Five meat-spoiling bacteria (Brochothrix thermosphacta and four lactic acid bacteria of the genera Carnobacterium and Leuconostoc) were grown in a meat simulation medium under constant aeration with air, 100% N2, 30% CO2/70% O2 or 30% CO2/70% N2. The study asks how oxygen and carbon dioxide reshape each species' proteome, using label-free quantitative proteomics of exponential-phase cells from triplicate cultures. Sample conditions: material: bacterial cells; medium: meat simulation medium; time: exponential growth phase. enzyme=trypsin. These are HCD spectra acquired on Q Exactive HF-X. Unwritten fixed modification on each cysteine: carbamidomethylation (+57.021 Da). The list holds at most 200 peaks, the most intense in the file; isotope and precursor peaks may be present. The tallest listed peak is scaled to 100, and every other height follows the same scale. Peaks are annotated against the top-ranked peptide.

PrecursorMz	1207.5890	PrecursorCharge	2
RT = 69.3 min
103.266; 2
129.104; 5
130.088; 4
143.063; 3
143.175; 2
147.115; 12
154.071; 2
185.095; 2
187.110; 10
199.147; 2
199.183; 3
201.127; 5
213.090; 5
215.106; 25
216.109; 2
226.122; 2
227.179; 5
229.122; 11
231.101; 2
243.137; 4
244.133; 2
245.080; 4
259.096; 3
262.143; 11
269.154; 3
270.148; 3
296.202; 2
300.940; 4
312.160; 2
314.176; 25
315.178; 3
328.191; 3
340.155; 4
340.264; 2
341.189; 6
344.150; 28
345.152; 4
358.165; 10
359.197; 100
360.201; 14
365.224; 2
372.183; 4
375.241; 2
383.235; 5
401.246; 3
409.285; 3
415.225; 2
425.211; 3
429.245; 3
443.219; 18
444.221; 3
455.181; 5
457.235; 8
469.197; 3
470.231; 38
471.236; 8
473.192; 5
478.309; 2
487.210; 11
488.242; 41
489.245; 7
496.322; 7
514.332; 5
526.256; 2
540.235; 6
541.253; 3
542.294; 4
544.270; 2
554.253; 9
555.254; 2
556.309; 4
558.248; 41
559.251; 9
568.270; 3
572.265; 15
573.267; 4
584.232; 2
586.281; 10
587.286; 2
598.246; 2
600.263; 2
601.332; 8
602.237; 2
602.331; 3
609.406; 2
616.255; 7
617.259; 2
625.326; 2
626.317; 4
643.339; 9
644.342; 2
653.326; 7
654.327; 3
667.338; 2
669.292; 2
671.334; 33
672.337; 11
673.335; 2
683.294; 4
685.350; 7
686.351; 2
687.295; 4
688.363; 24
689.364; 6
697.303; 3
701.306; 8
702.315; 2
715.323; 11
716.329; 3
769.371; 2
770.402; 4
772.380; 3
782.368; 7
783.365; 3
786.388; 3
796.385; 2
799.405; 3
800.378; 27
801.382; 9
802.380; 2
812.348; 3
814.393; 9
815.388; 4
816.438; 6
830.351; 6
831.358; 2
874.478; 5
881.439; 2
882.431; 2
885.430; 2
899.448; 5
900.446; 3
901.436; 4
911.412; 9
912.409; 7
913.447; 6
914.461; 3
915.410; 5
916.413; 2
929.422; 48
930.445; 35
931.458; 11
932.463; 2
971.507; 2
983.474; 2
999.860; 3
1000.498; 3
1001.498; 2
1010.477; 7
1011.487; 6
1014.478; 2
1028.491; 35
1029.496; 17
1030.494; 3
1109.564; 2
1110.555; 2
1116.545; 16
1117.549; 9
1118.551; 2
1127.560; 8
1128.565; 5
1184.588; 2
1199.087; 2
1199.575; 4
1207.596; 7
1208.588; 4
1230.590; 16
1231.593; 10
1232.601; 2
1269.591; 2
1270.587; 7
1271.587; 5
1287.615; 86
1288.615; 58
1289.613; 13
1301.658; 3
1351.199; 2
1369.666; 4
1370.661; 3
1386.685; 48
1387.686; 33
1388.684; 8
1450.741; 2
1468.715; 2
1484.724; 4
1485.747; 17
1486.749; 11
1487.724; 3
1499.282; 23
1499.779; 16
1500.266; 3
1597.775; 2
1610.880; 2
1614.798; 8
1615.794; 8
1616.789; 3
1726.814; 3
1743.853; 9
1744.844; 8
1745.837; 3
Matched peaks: {"147.115": "y1", "262.143": "y2", "359.197": "y3", "488.242": "y4", "601.332": "y5", "688.363": "y6", "1116.545": "y9", "1230.590": "y10", "1287.615": "y11", "1386.685": "y12", "1485.747": "y13", "1614.798": "y14", "1743.853": "y15", "215.106": "b2", "314.176": "b3", "443.219": "b4", "558.248": "b5", "671.334": "b6", "800.378": "b7", "929.422": "b8", "1028.491": "b9", "1127.560": "b10", "1184.588": "b11", "1726.814": "b15", "129.104": "y1-H2O", "130.088": "y1-NH3", "244.133": "y2-H2O", "341.189": "y3-H2O", "470.231": "y4-H2O", "913.447": "y8-NH3", "1270.587": "y11-NH3", "1369.666": "y12-NH3", "1468.715": "y13-NH3", "1597.775": "y14-NH3", "425.211": "b4-H2O", "540.235": "b5-H2O", "653.326": "b6-H2O", "782.368": "b7-H2O", "911.412": "b8-H2O", "1010.477": "b9-H2O", "187.110": "a2", "415.225": "a4", "643.339": "a6", "772.380": "a7", "1000.498": "a9", "1207.596": "precursor++", "185.095": "int(PD-CO)", "199.147": "int(VV)", "201.127": "int(SI)", "213.090": "int(PD)", "229.122": "int(VE)", "231.101": "int(EE-CO)", "243.137": "int(IE)", "245.080": "int(ED)", "259.096": "int(EE)", "328.191": "int(VVE)", "340.155": "int(EDI-H2O)", "344.150": "int(VED)", "358.165": "int(EDI)", "372.183": "int(IEE)", "457.235": "int(VEDI)", "487.210": "int(EDIE)", "216.109": "b2 isotope", "315.178": "b3 isotope", "345.152": "int(VED) isotope", "360.201": "y3 isotope", "444.221": "b4 isotope", "471.236": "y4-H2O isotope", "489.245": "y4 isotope", "559.251": "b5 isotope", "602.331": "y5 isotope", "644.342": "a6 isotope", "654.327": "b6-H2O isotope", "672.337": "b6 isotope", "673.335": "b6 2nd isotope", "689.364": "y6 isotope", "783.365": "b7-H2O isotope", "801.382": "b7 isotope", "802.380": "b7 2nd isotope", "912.409": "b8-H2O isotope", "1001.498": "a9 isotope", "1011.487": "b9-H2O isotope", "1029.496": "b9 isotope", "1030.494": "b9 2nd isotope", "1117.549": "y9 isotope", "1118.551": "y9 2nd isotope", "1128.565": "b10 isotope", "1231.593": "y10 isotope", "1232.601": "y10 2nd isotope", "1271.587": "y11-NH3 isotope", "1288.615": "y11 isotope", "1289.613": "y11 2nd isotope", "1370.661": "y12-NH3 isotope", "1387.686": "y12 isotope", "1388.684": "y12 2nd isotope", "1486.749": "y13 isotope", "1615.794": "y14 isotope", "1616.789": "y14 2nd isotope", "1744.844": "y15 isotope", "1745.837": "y15 2nd isotope"}
Plausible peptides:
- DVVEDIEEVVGNWNQSIEPDK (99%)
Modifications: none
Monoisotopic mass: 2413.1285 Da
Precursor mass error: +14.5 ppm
Matched intensity: 74%
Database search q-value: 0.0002
Precursor neutral mass: 2413.163 Da